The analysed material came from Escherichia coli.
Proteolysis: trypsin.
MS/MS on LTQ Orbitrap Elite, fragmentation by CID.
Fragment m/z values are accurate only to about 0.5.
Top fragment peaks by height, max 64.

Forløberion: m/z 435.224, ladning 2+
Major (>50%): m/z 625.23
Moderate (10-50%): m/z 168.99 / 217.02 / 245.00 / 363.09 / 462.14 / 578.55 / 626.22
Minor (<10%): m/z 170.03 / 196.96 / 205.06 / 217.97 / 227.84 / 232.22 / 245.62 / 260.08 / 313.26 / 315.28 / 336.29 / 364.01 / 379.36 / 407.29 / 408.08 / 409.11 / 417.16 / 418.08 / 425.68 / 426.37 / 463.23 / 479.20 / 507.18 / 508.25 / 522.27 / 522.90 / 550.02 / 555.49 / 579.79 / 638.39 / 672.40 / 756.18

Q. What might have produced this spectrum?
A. LMYVMGR 0.99

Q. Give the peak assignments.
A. 625.23 -> y5, 217.02 -> a2, 245.00 -> b2, 626.22 -> y5 isotope, 462.14 -> y4, 363.09 -> y3, 408.08 -> b3, 507.18 -> b4, 463.23 -> y4 isotope, 638.39 -> b5, 313.26 -> y5 2+, 756.18 -> y6, 364.01 -> y3 isotope, 409.11 -> b3 isotope, 508.25 -> b4 isotope